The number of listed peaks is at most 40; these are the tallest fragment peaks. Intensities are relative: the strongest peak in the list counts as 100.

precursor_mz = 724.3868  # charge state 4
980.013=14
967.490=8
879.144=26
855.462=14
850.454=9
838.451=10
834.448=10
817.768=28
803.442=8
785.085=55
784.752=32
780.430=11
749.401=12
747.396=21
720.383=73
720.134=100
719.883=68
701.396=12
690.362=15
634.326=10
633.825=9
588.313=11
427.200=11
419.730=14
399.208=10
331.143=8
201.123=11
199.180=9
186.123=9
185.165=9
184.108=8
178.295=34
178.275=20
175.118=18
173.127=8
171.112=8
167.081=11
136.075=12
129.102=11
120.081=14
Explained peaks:
* 175.12 = y1 +R
* 588.31 = y5
* 701.40 = y6 +L
* 838.45 = y7 +H
* 419.73 = y7++
* 967.49 = y8 +E
* 633.83 = y11++ +GLE
* 690.36 = y12++ +I
* 784.75 = y20+++
* 817.77 = y21+++ +V
* 855.46 = y22+++ +L
* 879.14 = y23+++ +A
* 331.14 = b3 +QMA
* 427.20 = b4-NH3
* 749.40 = b13-H2O++
* 834.45 = b15-H2O++
* 719.88 = parent-H2O++++
* 720.13 = parent-NH3++++
* 171.11 = int. IG
* 634.33 = y11++ 13C
* 720.38 = parent-NH3++++ 13C
* 785.09 = y20+++ 13C
Candidates:
#1 QMALVLDRIC(cam)TTLIGLEEHLNALDR [strong]
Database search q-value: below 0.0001
Protein: Triokinase/FMN cyclase (Tkfc, Q8VC30)
Position in protein: 373-397
Taxon: Mus musculus

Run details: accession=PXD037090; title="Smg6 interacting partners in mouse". Sample origin: Mus musculus. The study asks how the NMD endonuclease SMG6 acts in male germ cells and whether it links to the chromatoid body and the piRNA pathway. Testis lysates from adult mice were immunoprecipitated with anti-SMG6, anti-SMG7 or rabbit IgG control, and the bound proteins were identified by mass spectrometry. Sample conditions: material: chromatoid body from testis; genotype: Smg6 germ-cell conditional knockout (Ngn3-Cre); extract: DDX4 immunoprecipitation (chromatoid body isolation). The proteins had been digested by trypsin. Fragment spectra were generated by HCD and measured on LTQ Orbitrap Elite.